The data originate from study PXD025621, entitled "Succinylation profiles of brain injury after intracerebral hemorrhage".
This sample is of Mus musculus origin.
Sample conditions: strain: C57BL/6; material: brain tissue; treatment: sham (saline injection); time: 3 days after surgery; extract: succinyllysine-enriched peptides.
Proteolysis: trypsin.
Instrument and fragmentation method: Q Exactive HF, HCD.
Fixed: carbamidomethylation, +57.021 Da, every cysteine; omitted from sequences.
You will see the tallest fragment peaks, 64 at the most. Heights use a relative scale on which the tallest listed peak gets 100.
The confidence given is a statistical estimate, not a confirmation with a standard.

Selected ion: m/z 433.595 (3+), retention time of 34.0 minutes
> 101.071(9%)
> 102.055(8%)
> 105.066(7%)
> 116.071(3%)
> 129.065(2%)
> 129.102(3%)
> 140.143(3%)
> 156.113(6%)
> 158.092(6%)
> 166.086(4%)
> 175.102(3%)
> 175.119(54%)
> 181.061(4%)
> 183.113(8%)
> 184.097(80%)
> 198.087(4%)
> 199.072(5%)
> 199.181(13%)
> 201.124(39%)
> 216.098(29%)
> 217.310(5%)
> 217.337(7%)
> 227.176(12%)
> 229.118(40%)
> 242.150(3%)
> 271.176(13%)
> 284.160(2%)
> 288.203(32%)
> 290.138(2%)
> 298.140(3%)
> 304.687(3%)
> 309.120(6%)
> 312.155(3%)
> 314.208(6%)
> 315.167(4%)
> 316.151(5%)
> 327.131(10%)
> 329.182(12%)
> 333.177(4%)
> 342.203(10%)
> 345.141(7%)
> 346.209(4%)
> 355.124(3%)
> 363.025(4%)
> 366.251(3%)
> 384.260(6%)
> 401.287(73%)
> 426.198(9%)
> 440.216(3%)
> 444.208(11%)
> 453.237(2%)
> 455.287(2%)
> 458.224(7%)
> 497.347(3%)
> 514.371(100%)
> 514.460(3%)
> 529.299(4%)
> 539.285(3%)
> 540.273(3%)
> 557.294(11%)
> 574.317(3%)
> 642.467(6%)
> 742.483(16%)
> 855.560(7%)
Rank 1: VESQLK(+100.02)ILIR, highly likely
Mods: succinylation on K6
Formula: C58H103N15O18
Monoisotopic mass: 1297.7606 Da
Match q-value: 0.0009
Species: Mus musculus
Neutral mass: 1297.763 Da
Order not shown by the fragments: V1-E2
Marked peaks: {"y4": 514.371, "y3": 401.287, "y1": 175.119, "b2": 229.118, "a2": 201.124, "y2": 288.203, "SQ internal": 216.098, "y5": 742.483, "IL-CO internal": 199.181, "y2-NH3": 271.176, "IL internal": 227.176, "SQL internal": 329.182, "b4": 444.208, "b5": 557.294, "ESQ-H2O internal": 327.131, "LK(+100.02) internal": 342.203, "b4-H2O": 426.198, "imm Q": 101.071, "imm E": 102.055, "ESQL internal": 458.224, "y6": 855.560, "ESQ internal": 345.141, "LK(+100.02)-CO internal": 314.208, "y3-NH3": 384.260, "y1-NH3": 158.092, "b3": 316.151, "SQ-H2O internal": 198.087, "a5": 529.299, "b3-H2O": 298.140, "b5-H2O": 539.285, "y4-NH3": 497.347, "QL internal": 242.150, "LK(+100.02)I internal": 455.287}